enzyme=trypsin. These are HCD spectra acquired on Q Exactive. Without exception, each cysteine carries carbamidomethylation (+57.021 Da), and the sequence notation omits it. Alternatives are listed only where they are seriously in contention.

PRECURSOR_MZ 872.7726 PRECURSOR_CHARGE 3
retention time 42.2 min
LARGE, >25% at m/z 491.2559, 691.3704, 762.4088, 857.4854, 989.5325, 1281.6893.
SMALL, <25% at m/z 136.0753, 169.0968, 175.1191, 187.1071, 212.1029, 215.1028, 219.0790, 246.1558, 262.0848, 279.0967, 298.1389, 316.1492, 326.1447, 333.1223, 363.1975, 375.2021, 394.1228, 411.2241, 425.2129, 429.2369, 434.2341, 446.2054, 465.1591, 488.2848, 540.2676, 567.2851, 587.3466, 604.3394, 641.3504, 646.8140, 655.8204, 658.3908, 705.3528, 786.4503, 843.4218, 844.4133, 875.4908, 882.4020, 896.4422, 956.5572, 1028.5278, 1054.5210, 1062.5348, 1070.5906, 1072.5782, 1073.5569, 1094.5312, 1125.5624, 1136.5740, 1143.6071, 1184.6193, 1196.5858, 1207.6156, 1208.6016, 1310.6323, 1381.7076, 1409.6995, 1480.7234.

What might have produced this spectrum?
VDTIEERPGGAANVAM[Oxidation]NIASLGATSR
Confidence: 99%
Could also be: -

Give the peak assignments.
175.1191 y1, 363.1975 y3, 434.2341 y4, 491.2559 y5, 604.3394 y6, 691.3704 y7, 762.4088 y8, 875.4908 y9, 989.5325 y10, 1136.5740 y11, 1207.6156 y12, 1094.5312 y22++, 215.1028 b2, 316.1492 b3, 429.2369 b4, 843.4218 b7, 1054.5210 b10, 1125.5624 b11, 1196.5858 b12, 1310.6323 b13, 655.8204 b13++, 1409.6995 b14, 705.3528 b14++, 1480.7234 b15, 857.4854 y9-H2O, 1072.5782 y11-CH4SO, 1143.6071 y12-CH4SO, 1062.5348 y22-CH4SO++, 298.1389 b3-H2O, 411.2241 b4-H2O, 540.2676 b5-H2O, 646.8140 b13-H2O++, 187.1071 a2, 1381.7076 a14, 212.1029 PGG internal, 219.0790 AM[Oxidation] internal, 262.0848 M[Oxidation]N internal, 333.1223 AM[Oxidation]N internal, 446.2054 AM[Oxidation]NI internal